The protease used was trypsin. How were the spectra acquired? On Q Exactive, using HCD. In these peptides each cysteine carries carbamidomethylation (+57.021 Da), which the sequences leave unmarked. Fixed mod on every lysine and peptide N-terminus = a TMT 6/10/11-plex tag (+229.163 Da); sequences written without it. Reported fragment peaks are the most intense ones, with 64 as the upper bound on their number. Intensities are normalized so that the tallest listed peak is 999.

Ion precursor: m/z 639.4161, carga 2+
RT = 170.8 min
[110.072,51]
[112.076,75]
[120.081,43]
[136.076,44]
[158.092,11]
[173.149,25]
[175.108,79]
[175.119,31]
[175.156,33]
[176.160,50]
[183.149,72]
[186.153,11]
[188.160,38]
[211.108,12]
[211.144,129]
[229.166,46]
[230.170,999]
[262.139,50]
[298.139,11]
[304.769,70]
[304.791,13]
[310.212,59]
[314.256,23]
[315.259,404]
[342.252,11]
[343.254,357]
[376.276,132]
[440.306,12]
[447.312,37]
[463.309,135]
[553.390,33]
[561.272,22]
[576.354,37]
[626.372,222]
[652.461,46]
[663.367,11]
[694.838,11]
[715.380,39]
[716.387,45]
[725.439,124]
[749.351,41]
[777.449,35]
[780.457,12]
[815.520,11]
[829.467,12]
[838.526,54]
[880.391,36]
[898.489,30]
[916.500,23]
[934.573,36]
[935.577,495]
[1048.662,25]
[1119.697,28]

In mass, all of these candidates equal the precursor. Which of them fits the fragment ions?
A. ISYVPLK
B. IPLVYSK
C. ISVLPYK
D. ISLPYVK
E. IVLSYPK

B.

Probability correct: 99%
Explained peaks:
mz,ion
136.076,Imm-Y
183.149,int(PL-CO)
211.144,int(PL)
230.170,cleaved tag
310.212,int(PLV)
315.259,a1
343.254,b1
376.276,y1
440.306,b2
463.309,y2
553.390,b3
626.372,y3
652.461,b4
725.439,y4
815.520,b5
838.526,y5
935.577,y6